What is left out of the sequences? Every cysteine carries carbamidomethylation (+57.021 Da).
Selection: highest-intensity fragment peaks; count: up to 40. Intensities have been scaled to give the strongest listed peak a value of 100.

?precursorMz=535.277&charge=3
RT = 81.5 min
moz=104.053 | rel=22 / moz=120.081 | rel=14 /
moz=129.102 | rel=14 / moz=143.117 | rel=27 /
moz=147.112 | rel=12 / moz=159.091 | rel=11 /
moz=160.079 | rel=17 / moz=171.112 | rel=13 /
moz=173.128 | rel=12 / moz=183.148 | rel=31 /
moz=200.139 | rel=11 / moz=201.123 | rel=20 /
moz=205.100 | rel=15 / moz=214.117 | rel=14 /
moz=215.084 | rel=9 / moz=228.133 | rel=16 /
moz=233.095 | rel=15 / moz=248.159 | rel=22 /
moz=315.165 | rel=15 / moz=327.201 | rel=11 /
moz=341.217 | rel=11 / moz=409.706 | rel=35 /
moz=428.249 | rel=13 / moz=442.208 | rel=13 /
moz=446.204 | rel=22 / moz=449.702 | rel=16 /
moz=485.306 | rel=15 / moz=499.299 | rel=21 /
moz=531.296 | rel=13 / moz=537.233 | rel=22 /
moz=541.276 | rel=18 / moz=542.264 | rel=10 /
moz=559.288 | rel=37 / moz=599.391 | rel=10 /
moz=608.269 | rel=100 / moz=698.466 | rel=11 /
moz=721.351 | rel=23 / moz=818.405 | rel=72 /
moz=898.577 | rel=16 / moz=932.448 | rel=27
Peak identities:
y1 +K: 147.11
y2 +T: 248.16
y4 +CE: 537.23
y5 +A: 608.27
y6 +I: 721.35
y7 +P: 818.41
y7++: 409.71
y8 +N: 932.45
b2 +MT: 233.10
b4 +VN: 446.20
b5 +L: 559.29
y1-H2O: 129.10
b2-H2O: 215.08
b5-H2O: 541.28
b5-NH3: 542.26
a2: 205.10
a5: 531.30
int(TV-CO): 173.13
int(NL-CO): 200.14
int(TV): 201.12
int(VN): 214.12
int(NL): 228.13
int(TVN): 315.17
int(VNL): 327.20
int(NLI): 341.22
int(TVNL): 428.25
int(PIAC): 442.21
imm M: 104.05
Peptide: MTVNLINPIACETK (prob. 0.99)
Formula: C68H118N18O22S2
Matched intensity: 75%
Precursor neutral mass: 1602.809 Da

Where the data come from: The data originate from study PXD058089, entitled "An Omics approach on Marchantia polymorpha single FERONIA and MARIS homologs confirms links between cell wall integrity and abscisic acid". The sample material stems from Marchantia polymorpha. Proteins were cut into peptides with trypsin. MS instrument: Q Exactive Plus | fragmentation: HCD.